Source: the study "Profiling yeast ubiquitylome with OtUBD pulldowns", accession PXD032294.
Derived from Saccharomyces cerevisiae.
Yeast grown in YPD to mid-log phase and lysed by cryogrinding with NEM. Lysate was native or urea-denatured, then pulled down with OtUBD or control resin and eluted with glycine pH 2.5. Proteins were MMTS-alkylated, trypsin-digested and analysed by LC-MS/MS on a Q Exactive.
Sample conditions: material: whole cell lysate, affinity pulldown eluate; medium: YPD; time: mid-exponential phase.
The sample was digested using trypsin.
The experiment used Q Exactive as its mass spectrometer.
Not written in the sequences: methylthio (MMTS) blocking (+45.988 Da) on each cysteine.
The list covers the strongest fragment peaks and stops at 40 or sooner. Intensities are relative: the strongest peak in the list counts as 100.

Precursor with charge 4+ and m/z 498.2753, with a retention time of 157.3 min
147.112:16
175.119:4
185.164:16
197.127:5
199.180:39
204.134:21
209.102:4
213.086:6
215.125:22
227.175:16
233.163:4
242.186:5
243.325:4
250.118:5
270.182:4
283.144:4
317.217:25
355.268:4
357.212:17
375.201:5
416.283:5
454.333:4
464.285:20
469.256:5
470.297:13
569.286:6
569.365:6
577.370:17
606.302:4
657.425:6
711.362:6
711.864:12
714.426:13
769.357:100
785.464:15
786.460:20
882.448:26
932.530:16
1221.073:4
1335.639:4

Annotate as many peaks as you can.
y1 +K at 147.112; y2 +G at 204.134; y3 +L at 317.217; y4 +F at 464.285; y5 +I at 577.370; y6 +H at 714.426; y7 +A at 785.464; y8 +F at 932.530; y12(2+) at 711.362; b4 at 454.333; b5 +D at 569.365; a2 at 185.164; LKL internal at 355.268; KLD internal at 357.212; FAHI internal at 469.256; LKLD internal at 470.297

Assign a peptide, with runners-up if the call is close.
1. VLKLDPDNYFAHIFLGK (99%)

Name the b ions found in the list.
b4 and b5.